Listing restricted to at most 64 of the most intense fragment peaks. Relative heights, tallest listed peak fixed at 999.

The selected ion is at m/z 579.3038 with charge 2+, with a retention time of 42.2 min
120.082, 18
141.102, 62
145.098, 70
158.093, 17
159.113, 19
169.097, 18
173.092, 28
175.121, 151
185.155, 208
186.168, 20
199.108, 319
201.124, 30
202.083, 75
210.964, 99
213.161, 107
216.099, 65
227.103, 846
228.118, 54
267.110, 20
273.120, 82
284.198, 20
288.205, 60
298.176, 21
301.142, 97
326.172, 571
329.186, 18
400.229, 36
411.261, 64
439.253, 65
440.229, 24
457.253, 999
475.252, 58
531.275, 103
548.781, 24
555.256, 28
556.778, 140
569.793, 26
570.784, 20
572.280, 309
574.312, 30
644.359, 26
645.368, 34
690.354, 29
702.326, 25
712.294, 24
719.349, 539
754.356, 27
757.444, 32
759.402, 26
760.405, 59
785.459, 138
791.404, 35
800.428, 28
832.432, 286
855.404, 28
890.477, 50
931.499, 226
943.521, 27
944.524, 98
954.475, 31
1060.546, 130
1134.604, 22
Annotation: [(175.121, "y1 +R"), (400.229, "y4 +PAG"), (457.253, "y5 +G"), (572.280, "y6 +N[Deamidated]"), (719.349, "y7 +F"), (832.432, "y8 +I"), (931.499, "y9 +V"), (1060.546, "y10 +E"), (227.103, "b2 +PE"), (326.172, "b3 +V"), (439.253, "b4 +I"), (158.093, "y1-NH3"), (440.229, "y5-NH3"), (555.256, "y6-NH3"), (702.326, "y7-NH3"), (199.108, "a2"), (298.176, "a3"), (411.261, "a4"), (570.784, "p-NH3^2"), (141.102, "int(PA-CO)"), (169.097, "int(PA)"), (213.161, "int(VI)"), (120.082, "Imm-F")]
Best hit: PEVIFN[Deamidated]GPAGR (very high)
Share of listed intensity explained: 70%
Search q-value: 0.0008
From protein: Xaa-Pro dipeptidyl-peptidase-like domain-containing protein (BruAb1_0938, Q57DI2)
Residues: 2-12
Protein's organism: Brucella abortus
Precursor neutral mass: 1156.593 Da

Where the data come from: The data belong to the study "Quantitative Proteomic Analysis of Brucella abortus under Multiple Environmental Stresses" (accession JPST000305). This one is from Brucella abortus. The sample: strain: 104-M; material: cells. Proteins were subjected to digestion with trypsin. The instrument used was Q Exactive.